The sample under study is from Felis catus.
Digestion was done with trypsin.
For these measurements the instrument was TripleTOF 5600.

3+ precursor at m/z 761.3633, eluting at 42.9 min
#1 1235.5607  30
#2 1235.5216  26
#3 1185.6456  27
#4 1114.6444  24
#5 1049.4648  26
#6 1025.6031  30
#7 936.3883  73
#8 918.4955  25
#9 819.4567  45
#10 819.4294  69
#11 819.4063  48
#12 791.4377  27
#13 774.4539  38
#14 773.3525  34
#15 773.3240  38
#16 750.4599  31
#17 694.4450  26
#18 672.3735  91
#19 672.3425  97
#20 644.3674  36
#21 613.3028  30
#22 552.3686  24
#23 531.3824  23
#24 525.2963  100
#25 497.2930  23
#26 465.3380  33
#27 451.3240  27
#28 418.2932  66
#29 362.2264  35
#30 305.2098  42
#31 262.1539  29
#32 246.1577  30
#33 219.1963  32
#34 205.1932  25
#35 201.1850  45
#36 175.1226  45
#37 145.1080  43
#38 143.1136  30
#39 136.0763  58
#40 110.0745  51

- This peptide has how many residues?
  It contains 16 residues.

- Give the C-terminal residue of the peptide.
  Arginine, written R.

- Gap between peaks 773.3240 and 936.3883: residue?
  A residue mass of 163.0633, that of tyrosine (Y), matches the observed gap of 163.0643.

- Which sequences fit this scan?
  [iTRAQ8plex]-GYFFVEGELYC[Carbamidomethyl]ETHAR - almost certain, 99%

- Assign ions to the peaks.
  246.1577	y2 +AR
613.3028	y5 +ETH
773.3240	y6 +C[Carbamidomethyl]
936.3883	y7 +Y
1049.4648	y8 +L
1235.5607	y10 +GE
525.2963	b2 +[iTRAQ8plex]-GY
672.3735	b3 +F
819.4294	b4 +F
918.4955	b5 +V
497.2930	a2
644.3674	a3
791.4377	a4
136.0763	imm Y
305.2098	whole tag

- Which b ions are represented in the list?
  b2, b3, b4 and b5.

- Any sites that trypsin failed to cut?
  Zero.

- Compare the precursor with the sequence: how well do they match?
  Expected m/z 761.3666; deviation -4.4 ppm.